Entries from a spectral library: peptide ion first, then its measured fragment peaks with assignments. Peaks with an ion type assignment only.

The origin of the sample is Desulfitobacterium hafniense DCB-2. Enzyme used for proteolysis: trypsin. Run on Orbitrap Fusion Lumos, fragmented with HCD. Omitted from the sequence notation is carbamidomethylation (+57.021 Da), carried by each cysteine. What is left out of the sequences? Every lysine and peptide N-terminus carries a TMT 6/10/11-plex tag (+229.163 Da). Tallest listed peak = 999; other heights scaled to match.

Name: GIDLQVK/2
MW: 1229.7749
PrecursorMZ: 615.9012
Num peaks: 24
229.120 31 int(ID)
230.172 611 cleaved tag
242.152 30 int(LQ)
259.199 75 a1
287.194 267 b1
357.180 40 int(DLQ)
372.284 200 a2
376.279 395 y1
400.279 150 b2
475.349 257 y2
515.307 999 b3
586.382 54 y3-17
600.398 38 a4
603.408 162 y3
606.895 36 p-18^2+
607.388 39 p-17^2+
628.393 256 b4
716.493 405 y4
728.457 146 a5
756.452 551 b5
827.526 60 a6
831.521 147 y5
855.521 207 b6
944.606 53 y6
Confidence in the match: firm

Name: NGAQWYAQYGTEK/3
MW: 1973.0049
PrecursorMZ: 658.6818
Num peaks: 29
101.072 45 immonium Q
136.077 663 immonium Y
159.093 446 immonium W
200.105 40 int(AQ)
230.172 279 cleaved tag
344.217 41 b1
376.280 271 y1
401.239 102 b2
444.281 86 a3
472.277 325 b3
487.313 35 y2-18
505.323 144 y2
572.341 160 a4
588.361 44 y3-18
600.336 999 b4
606.372 105 y3
645.383 93 y4-18
663.394 400 y4
758.422 234 a5
786.417 537 b5
808.448 60 y5-18
826.458 189 y5
921.486 63 a6
937.492 54 y6-17
949.481 164 b6
954.518 36 y6
1020.519 100 b7
1025.555 38 y7
1148.577 35 b8
Confidence in the match: firm

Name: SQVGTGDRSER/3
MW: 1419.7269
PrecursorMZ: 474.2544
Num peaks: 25
112.088 74 immonium R-17
158.094 105 y1-17
175.121 701 y1
216.100 93 int(GTG)
230.172 229 cleaved tag
274.154 450 y4^2+
317.205 171 b1
391.197 300 y3
417.270 119 a2
427.254 82 b2-18
445.265 999 b2
468.250 70 p-18^3+
515.783 68 b8^2+
516.340 95 a3
530.273 124 y4-17
544.334 137 b3
547.299 68 y4
601.356 241 b4
623.816 78 b10^2+
645.300 85 y5-17
702.322 327 y6-17
803.371 137 y7-17
860.392 484 y8-17
874.453 139 b7
959.461 130 y9-17
Confidence in the match: firm